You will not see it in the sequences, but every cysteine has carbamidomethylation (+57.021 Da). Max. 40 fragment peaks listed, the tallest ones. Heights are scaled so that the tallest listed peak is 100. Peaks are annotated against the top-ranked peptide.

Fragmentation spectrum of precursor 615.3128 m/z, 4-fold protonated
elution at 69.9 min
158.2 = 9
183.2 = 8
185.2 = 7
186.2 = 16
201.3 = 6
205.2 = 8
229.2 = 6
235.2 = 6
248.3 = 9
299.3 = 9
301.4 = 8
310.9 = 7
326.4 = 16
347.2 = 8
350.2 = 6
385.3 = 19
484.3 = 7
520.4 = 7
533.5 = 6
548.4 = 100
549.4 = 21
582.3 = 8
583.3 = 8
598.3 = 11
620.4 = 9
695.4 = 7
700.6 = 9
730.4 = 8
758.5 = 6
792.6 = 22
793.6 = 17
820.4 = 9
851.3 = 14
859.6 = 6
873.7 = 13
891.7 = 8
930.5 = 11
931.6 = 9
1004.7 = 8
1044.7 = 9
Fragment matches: 248.3 -> y_2; 347.2 -> y_3; 620.4 -> y_6; 310.9 -> y_6 2+; 792.6 -> y_8; 891.7 -> y_9; 1004.7 -> y_10; 851.3 -> y_16 2+; 385.3 -> b_3; 548.4 -> b_4; 758.5 -> b_6; 520.4 -> a_4; 730.4 -> a_6; 873.7 -> b_7 or y_9-H2O; 549.4 -> b_4 isotope
Putative peptide: RVEYPIDPTM[Oxidation]HVLVGDGSEVTK
ID confidence: fairly high, 90%
Lower-ranked matches: none close
Mods: oxidation on M10; Formula: C107H172N28O36S; Precursor mass error: +0.5 ppm; Bond coverage: 9 of 21; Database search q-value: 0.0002; Precursor neutral mass: 2457.222 Da; Order not shown by the fragments: R1-E3, P5-I6, D7-V12, G15-D16, G17-E19, T21-K22

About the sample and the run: Proteins were subjected to digestion with trypsin. Fragmentation technique: HCD. MS2 resolution: low (0.5 m/z tolerance).